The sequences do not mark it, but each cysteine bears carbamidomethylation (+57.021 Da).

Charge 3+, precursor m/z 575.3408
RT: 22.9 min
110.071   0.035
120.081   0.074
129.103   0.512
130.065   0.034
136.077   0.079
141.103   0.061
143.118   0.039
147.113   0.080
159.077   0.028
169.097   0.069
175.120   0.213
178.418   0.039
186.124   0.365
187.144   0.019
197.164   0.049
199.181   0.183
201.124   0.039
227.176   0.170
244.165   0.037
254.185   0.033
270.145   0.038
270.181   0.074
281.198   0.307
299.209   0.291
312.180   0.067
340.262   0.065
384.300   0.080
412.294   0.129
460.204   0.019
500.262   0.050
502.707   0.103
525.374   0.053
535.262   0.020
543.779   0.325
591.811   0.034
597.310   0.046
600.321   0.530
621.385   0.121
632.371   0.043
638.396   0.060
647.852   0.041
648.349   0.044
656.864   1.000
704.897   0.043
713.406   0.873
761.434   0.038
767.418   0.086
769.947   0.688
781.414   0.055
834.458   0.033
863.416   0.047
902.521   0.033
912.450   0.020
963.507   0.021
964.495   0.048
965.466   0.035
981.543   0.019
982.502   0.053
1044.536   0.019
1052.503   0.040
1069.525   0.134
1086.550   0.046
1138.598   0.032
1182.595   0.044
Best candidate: GKLILISSNCPPLRR
Match confidence: secure, 99%
Could also be: none
Theoretical neutral mass: 1722.9927 Da
Precursor error: +4.6 ppm
Intensity explained: 75%
Measured neutral mass: 1723.001 Da
Fragment assignments:
110.071   0.035 (?)
120.081   0.074 (?)
129.103   0.512 (?)
130.065   0.034 (?)
136.077   0.079 (?)
141.103   0.061 (b3-H2O(2+))
143.118   0.039 (?)
147.113   0.080 (?)
159.077   0.028 (?)
169.097   0.069 (b2-NH3)
175.120   0.213 (y1)
178.418   0.039 (?)
186.124   0.365 (b2)
187.144   0.019 (?)
197.164   0.049 (?)
199.181   0.183 (int. LI-CO)
201.124   0.039 (int. IS)
227.176   0.170 (int. LI)
244.165   0.037 (?)
254.185   0.033 (b5-H2O(2+))
270.145   0.038 (?)
270.181   0.074 (?)
281.198   0.307 (b3-H2O)
299.209   0.291 (b3)
312.180   0.067 (?)
340.262   0.065 (int. LIL)
384.300   0.080 (a4)
412.294   0.129 (b4)
460.204   0.019 (?)
500.262   0.050 (y8(2+))
502.707   0.103 (?)
525.374   0.053 (b5)
535.262   0.020 (y9-NH3(2+))
543.779   0.325 (y9(2+))
591.811   0.034 (y10-NH3(2+))
597.310   0.046 (?)
600.321   0.530 (y10(2+))
621.385   0.121 (y5-NH3)
632.371   0.043 (?)
638.396   0.060 (?)
647.852   0.041 (y11-H2O(2+))
648.349   0.044 (y11-NH3(2+))
656.864   1.000 (y11(2+))
704.897   0.043 (y12-NH3(2+))
713.406   0.873 (y12(2+))
761.434   0.038 (y13-NH3(2+))
767.418   0.086 (?)
769.947   0.688 (y13(2+))
781.414   0.055 (y6-NH3)
834.458   0.033 (?)
863.416   0.047 (?)
902.521   0.033 (?)
912.450   0.020 (?)
963.507   0.021 (?)
964.495   0.048 (?)
965.466   0.035 (?)
981.543   0.019 (?)
982.502   0.053 (?)
1044.536   0.019 (?)
1052.503   0.040 (?)
1069.525   0.134 (y9-NH3)
1086.550   0.046 (y9)
1138.598   0.032 (?)
1182.595   0.044 (?)

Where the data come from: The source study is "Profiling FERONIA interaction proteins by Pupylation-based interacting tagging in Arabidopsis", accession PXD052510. The material is from Arabidopsis thaliana. The sample: strain: Col-0; extract: anti-FLAG immunoprecipitation of pupylated proteins. Enzymatic digestion was performed using trypsin. Instrument and fragmentation method: Orbitrap Fusion Lumos, HCD.